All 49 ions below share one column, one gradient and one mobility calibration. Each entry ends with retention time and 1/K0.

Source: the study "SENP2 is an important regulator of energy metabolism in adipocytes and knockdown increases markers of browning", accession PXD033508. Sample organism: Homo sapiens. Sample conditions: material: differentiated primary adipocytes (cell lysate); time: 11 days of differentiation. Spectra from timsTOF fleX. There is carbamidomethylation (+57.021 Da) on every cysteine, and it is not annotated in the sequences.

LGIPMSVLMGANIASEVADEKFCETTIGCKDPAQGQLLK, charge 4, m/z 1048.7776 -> 1/K0 1.108, RT 78.6 min
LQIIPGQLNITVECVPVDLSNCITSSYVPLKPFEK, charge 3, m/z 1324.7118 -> 1/K0 1.145, RT 78.9 min
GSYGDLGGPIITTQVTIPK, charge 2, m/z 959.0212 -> 1/K0 1.147, RT 48.8 min
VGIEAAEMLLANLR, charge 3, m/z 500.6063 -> 1/K0 0.798, RT 79.3 min
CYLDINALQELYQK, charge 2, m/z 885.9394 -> 1/K0 1.074, RT 64.2 min
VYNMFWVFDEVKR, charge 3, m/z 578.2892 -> 1/K0 0.837, RT 71.7 min
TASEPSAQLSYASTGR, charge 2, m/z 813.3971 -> 1/K0 1.010, RT 14.4 min
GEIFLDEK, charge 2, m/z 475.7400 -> 1/K0 0.795, RT 24.7 min
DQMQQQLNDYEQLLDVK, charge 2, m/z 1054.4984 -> 1/K0 1.178, RT 65.9 min
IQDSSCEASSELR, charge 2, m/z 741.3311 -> 1/K0 0.957, RT 6.9 min
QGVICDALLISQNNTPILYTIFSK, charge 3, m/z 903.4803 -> 1/K0 0.983, RT 80.0 min
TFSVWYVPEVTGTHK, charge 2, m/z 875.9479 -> 1/K0 1.087, RT 49.7 min
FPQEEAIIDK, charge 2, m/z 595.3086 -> 1/K0 0.883, RT 25.0 min
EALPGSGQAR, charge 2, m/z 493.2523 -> 1/K0 0.771, RT 5.5 min
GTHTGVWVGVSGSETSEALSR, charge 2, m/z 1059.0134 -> 1/K0 1.165, RT 28.8 min
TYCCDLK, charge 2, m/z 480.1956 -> 1/K0 0.803, RT 6.0 min
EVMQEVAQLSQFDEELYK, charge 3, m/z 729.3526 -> 1/K0 0.928, RT 67.7 min
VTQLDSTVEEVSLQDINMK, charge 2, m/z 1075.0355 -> 1/K0 1.168, RT 52.2 min
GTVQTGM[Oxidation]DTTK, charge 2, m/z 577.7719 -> 1/K0 0.834, RT 3.7 min
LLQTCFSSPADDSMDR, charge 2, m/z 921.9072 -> 1/K0 1.081, RT 31.3 min
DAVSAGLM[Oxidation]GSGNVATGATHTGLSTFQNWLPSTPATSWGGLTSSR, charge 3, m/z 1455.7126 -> 1/K0 1.200, RT 73.5 min
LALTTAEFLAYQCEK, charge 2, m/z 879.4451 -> 1/K0 1.161, RT 51.2 min
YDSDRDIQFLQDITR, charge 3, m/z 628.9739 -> 1/K0 0.799, RT 51.5 min
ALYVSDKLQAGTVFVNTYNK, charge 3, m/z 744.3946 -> 1/K0 1.002, RT 42.9 min
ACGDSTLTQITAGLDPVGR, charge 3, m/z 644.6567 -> 1/K0 0.888, RT 52.7 min
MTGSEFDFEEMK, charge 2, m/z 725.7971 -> 1/K0 0.975, RT 40.5 min
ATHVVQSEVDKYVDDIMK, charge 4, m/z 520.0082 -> 1/K0 0.822, RT 46.3 min
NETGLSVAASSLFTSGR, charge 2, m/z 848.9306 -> 1/K0 1.050, RT 50.1 min
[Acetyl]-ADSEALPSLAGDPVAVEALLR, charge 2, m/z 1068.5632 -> 1/K0 1.299, RT 79.8 min
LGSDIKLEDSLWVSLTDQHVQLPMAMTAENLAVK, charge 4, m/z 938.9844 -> 1/K0 0.945, RT 78.7 min
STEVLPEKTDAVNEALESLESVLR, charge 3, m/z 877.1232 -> 1/K0 0.956, RT 79.5 min
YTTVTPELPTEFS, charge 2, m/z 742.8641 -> 1/K0 0.967, RT 51.1 min
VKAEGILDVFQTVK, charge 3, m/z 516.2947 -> 1/K0 0.772, RT 53.1 min
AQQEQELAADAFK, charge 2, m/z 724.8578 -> 1/K0 0.955, RT 26.2 min
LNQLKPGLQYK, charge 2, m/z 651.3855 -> 1/K0 0.957, RT 12.4 min
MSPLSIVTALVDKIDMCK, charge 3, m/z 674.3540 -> 1/K0 0.821, RT 80.4 min
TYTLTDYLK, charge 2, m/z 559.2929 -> 1/K0 0.882, RT 42.6 min
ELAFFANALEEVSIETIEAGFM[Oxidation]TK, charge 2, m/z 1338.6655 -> 1/K0 1.359, RT 80.9 min
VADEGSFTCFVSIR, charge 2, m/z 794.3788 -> 1/K0 0.999, RT 48.9 min
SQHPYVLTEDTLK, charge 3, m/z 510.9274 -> 1/K0 0.791, RT 21.4 min
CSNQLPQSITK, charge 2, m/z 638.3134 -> 1/K0 0.897, RT 9.5 min
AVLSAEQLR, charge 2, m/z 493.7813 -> 1/K0 0.828, RT 16.7 min
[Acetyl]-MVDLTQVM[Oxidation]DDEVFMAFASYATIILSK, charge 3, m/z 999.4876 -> 1/K0 1.044, RT 81.4 min
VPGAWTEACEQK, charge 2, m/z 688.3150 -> 1/K0 0.952, RT 15.9 min
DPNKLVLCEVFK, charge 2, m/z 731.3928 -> 1/K0 0.975, RT 46.8 min
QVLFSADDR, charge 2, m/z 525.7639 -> 1/K0 0.852, RT 19.8 min
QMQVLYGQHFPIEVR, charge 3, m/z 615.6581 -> 1/K0 0.867, RT 44.1 min
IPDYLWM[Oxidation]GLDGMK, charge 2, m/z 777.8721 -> 1/K0 1.000, RT 63.2 min
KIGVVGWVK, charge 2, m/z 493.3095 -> 1/K0 0.829, RT 25.3 min